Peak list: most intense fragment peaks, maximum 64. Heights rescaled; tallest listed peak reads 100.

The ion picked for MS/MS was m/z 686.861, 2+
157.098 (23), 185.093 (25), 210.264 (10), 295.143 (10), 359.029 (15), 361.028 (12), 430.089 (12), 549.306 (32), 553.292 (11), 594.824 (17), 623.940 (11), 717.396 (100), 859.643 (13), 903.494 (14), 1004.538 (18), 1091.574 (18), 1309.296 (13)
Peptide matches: {"PSPSTSVPAPASFK": "fairly high"}
Matched intensity: 70%
Backbone bonds with an ion: 6 of 13
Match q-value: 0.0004
Protein: E3 SUMO-protein ligase RanBP2 (RANBP2, P49792)
Location: 1572-1585
Residues whose order the peaks leave open: P1-S2, S6-V7, P8-A9, P10-K14
What each peak is:
157.098 23 a2
185.093 25 b2
210.264 10 unassigned
295.143 10 unassigned
359.029 15 unassigned
361.028 12 unassigned
430.089 12 unassigned
549.306 32 y5
553.292 11 unassigned
594.824 17 y12++
623.940 11 unassigned
717.396 100 y7
859.643 13 unassigned
903.494 14 y9
1004.538 18 y10
1091.574 18 y11
1309.296 13 unassigned

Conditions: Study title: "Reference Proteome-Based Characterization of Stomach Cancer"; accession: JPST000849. Organism: Homo sapiens. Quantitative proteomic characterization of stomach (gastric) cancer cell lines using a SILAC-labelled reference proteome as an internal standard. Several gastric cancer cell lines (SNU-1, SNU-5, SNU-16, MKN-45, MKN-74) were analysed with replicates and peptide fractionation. Sample conditions: strain: MKN-74; material: cells; health: stomach cancer; fraction: fraction 7. Proteins were proteolysed with trypsin. Instrument: Q Exactive; fragmentation: HCD.